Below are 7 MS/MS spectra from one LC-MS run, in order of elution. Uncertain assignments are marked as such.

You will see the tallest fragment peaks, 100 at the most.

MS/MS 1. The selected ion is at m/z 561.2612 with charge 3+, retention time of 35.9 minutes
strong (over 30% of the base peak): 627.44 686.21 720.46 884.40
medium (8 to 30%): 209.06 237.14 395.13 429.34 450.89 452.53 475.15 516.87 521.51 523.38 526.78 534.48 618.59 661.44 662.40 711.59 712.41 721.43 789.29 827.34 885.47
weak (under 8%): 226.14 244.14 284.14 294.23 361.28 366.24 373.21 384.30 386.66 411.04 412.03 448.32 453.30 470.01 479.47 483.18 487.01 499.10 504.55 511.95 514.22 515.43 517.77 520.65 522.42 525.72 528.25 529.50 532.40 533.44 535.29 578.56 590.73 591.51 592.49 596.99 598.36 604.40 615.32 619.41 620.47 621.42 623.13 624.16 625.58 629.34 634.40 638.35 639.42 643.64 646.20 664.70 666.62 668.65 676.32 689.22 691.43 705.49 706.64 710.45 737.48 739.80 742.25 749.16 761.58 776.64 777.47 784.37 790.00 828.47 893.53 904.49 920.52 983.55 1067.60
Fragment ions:
244.14 → y2
475.15 → y4
661.44 → y6
789.29 → y7
395.13 → y7++
904.49 → y8
452.53 → y8++
1067.60 → y9
534.48 → y9++
627.44 → y10++
720.46 → y11++
523.38 → y12+++
429.34 → b3
615.32 → b4
893.53 → b6
618.59 → y10-H2O++
662.40 → y6 13C
Likeliest peptide: NKWWYDKGEC(+71.04)GPK
Confidence in the match: medium
Measured neutral mass: 1680.762 Da

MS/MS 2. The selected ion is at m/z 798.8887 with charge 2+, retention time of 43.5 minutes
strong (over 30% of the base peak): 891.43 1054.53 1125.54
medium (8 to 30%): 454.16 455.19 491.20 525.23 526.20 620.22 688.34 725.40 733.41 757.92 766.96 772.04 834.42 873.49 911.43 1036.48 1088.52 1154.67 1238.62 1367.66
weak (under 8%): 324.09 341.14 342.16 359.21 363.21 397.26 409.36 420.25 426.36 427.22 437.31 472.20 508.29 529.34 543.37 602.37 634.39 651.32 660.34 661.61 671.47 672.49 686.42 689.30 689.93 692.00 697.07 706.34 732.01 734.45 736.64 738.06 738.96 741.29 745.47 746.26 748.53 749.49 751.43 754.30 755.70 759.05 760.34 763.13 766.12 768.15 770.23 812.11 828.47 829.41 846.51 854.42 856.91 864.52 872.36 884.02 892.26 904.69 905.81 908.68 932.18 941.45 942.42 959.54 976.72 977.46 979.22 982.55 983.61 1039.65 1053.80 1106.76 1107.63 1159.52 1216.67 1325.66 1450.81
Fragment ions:
363.21 → y3
420.25 → y4
491.20 → y5
620.22 → y6
733.41 → y7
834.42 → y8
891.43 → y9
1054.53 → y10
1125.54 → y11
1238.62 → y12
1367.66 → y13
359.21 → b3
472.20 → b4
543.37 → b5
706.34 → b6
864.52 → b8
977.46 → b9
602.37 → y6-H2O
873.49 → y9-H2O
1036.48 → y10-H2O
341.14 → b3-H2O
454.16 → b4-H2O
455.19 → b4-NH3
525.23 → b5-H2O
526.20 → b5-NH3
688.34 → b6-H2O
959.54 → b9-H2O
1088.52 → b10-H2O
1159.52 → b11-H2O
1216.67 → b12-H2O
734.45 → y7 13C
892.26 → y9 13C
Likeliest peptide: QTEIAYGTLEAGS(+27.99)TK
Confidence in the match: low
Alternatives: QTEIAYGTLEAGST(+27.99)K (very low)
Measured neutral mass: 1595.763 Da

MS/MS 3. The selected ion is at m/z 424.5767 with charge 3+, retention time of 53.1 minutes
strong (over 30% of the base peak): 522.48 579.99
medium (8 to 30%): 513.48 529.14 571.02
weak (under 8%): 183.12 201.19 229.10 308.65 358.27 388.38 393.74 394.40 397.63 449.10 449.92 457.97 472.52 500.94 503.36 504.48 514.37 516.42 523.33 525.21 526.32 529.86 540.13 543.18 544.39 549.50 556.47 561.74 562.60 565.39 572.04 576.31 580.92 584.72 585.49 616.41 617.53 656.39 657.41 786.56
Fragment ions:
388.38 → y3
503.36 → y4
616.41 → y5
308.65 → y5++
786.56 → y7
393.74 → y7++
457.97 → y8++
522.48 → y9++
579.99 → y10++
229.10 → b2
543.18 → b5
656.39 → b6
513.48 → y9-H2O++
571.02 → y10-H2O++
201.19 → a2
617.53 → y5 13C
657.41 → b6 13C
Likeliest peptide: LS(+27.99)EQGILDKLK
Confidence in the match: medium
Alternatives: (+27.99)-LSEQGILDKLK (very low)
Measured neutral mass: 1270.708 Da

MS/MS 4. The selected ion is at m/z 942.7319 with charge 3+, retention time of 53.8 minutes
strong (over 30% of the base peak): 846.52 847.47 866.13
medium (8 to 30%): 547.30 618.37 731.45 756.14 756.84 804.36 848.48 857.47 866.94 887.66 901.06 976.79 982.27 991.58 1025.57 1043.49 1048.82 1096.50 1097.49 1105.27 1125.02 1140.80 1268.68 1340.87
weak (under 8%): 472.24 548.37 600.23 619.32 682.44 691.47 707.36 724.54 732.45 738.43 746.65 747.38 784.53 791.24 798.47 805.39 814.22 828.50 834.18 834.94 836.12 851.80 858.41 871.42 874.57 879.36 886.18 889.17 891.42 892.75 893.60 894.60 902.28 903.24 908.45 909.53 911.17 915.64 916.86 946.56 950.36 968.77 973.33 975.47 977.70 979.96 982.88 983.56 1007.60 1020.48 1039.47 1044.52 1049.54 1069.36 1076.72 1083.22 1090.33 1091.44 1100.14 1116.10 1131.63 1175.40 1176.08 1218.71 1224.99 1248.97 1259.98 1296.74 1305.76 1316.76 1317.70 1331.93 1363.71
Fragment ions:
547.30 → y5
618.37 → y6
731.45 → y7
846.52 → y8
1096.50 → y10
804.36 → b6
975.47 → b8
1090.33 → b9
756.14 → b12++
866.13 → b14++
1048.82 → b17++
1105.27 → b18++
1140.80 → b19++
1340.87 → b23++
828.50 → y8-H2O
548.37 → y5 13C
619.32 → y6 13C
732.45 → y7 13C
805.39 → b6 13C
847.47 → y8 13C
1091.44 → b9 13C
1097.49 → y10 13C
Likeliest peptide: NHEM(+15.99)FEGNDKYEGYC(+47.98)VDLASEIAK
Confidence in the match: fairly high
Formula: C119H176N30O46S2
Error: -2.0 ppm
Explained intensity: 43%
Measured neutral mass: 2825.174 Da

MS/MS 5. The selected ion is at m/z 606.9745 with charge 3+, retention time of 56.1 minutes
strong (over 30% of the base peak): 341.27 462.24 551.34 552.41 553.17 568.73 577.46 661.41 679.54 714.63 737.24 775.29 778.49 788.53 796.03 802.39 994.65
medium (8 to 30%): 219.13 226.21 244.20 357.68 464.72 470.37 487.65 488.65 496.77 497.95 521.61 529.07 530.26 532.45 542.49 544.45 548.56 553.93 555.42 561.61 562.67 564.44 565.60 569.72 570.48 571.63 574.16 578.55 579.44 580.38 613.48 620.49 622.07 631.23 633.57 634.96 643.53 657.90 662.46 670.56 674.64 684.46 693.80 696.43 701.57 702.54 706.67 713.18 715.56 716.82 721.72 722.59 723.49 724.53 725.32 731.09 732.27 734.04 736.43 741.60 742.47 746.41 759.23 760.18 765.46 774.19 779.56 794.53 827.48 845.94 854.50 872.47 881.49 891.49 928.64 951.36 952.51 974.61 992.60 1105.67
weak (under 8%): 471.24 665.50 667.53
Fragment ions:
462.24 → y4
577.46 → y5
714.63 → y6
827.48 → y7
928.64 → y8
521.61 → y9++
568.73 → y16+++
778.49 → b8
891.49 → b9
992.60 → b10
1105.67 → b11
553.17 → b11++
622.07 → b12++
679.54 → b13++
788.53 → b15++
696.43 → y6-H2O
974.61 → b10-H2O
244.20 → y2 or a2
715.56 → y6 13C
779.56 → b8 13C
Likeliest peptide: DRGSSAGFLTLHN(+0.98)AFPK
Confidence in the match: high
Formula: C81H123N23O25
Error: -2.4 ppm
Explained intensity: 33%
Measured neutral mass: 1817.902 Da

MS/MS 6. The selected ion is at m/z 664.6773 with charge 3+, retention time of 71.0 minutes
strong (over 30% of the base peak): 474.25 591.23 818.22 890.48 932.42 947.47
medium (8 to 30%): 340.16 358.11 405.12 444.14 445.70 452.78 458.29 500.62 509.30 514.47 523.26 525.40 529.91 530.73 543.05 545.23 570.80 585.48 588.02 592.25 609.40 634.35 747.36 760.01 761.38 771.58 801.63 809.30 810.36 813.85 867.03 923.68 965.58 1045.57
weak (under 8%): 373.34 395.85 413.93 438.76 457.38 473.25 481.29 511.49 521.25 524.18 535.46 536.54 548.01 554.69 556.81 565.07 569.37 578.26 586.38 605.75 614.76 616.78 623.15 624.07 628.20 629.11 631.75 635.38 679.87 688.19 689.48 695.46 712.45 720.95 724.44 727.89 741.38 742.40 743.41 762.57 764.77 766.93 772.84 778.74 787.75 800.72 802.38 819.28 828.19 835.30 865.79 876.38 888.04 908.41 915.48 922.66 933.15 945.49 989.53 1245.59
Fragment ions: nothing assigned
Likeliest peptide: not identified
Measured neutral mass: 1991.010 Da

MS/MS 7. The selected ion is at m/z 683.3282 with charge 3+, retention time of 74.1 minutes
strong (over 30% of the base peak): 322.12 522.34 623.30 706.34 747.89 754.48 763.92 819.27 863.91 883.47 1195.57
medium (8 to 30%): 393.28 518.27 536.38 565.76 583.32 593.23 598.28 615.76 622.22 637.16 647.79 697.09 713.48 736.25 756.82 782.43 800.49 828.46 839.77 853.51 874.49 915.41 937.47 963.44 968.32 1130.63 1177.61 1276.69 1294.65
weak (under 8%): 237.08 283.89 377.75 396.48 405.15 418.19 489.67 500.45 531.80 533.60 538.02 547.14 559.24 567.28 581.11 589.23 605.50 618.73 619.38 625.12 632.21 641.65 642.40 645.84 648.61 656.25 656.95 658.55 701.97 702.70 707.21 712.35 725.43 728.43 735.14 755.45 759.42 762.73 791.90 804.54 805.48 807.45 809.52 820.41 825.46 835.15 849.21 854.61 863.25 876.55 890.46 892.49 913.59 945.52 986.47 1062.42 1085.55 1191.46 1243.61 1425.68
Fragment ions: nothing assigned
Likeliest peptide: unknown
Measured neutral mass: 2046.963 Da

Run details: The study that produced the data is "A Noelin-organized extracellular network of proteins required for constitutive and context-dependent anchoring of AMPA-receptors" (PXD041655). Species listed for the study: Mus musculus and Rattus norvegicus. Sample details: method: Orbitrap Elite, nanoLC-MS/MS, CID top-10, positive; genotype: wild type; treatment: affinity purification with anti-GluA1-4 antibody mix. Peptides were produced with trypsin as the protease. How were the ions fragmented? By CID. Expect fragment mass errors of up to 0.5 m/z.